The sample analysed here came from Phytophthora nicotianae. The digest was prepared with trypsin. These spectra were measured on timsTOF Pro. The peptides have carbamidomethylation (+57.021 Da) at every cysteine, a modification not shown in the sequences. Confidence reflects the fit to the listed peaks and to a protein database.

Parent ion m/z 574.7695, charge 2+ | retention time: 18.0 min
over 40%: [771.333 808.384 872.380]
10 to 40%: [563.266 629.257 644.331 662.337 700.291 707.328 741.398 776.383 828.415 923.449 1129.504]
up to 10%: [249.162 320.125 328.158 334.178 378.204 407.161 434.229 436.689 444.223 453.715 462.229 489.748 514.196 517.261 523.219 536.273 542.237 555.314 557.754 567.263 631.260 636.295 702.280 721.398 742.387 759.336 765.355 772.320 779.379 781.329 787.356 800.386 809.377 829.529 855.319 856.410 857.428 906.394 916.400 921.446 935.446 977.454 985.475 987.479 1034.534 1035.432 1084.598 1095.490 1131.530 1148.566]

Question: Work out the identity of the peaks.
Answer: 629.26 = y4 | 700.29 = y5 | 771.33 = y6 | 872.38 = y7 | 436.69 = y7^2+ | 985.48 = y8 | 378.20 = b3 | 636.30 = y5-CH4SO | 707.33 = y6-CH4SO | 808.38 = y7-CH4SO | 249.16 = a2

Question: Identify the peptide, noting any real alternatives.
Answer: YLTAACM(ox)FR [99%]
Probably mixed in: DGFSPPEDGVK, 2+, precursor 574.27. Ions: 320.13 = b3 | 407.16 = b4 | 644.33 = y6 | 828.42 = y8